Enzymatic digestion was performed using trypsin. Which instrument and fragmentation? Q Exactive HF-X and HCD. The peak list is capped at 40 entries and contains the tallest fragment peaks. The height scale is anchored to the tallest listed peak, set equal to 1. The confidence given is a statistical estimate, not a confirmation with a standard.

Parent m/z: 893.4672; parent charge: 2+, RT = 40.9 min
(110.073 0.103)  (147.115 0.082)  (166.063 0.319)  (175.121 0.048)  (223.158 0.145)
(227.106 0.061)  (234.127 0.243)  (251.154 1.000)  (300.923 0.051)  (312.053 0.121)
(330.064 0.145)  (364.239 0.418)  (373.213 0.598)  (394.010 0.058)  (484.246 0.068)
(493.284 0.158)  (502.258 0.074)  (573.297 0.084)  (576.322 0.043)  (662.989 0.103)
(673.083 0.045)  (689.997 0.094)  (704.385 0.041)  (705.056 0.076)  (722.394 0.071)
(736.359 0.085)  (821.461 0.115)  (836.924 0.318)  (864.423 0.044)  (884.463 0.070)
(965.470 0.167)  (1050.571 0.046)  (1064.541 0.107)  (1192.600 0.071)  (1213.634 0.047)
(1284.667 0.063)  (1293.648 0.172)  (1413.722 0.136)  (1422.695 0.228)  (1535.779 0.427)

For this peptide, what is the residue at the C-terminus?
Residue: lysine (K).

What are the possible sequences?
#1 IHLETQVTQYAEPEK [firm]

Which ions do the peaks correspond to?
imm. H (110.073), y1 (147.115), a2 (223.158), int. EP (227.106), b2 (251.154), b3 (364.239), y3 (373.213), y4-H2O (484.246), b4 (493.284), y4 (502.258), y5 (573.297), b5-H2O (576.322), b6-H2O (704.385), b6 (722.394), y6 (736.359), b7 (821.461), y14^2 (836.924), y7 (864.423), precursor-H2O^2 (884.463), y8 (965.470), b9 (1050.571), y9 (1064.541), y10 (1192.600), b10 (1213.634), b11 (1284.667), y11 (1293.648), b12 (1413.722), y12 (1422.695), y13 (1535.779)

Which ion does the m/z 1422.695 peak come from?
m/z 1422.695 is assigned as y12, that is, the last 12 residues (ETQVTQYAEPEK), charge 1+.

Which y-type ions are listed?
y1, y3, y4, y5, y6, y7, y8, y9, y10, y11, y12, y13 and y14.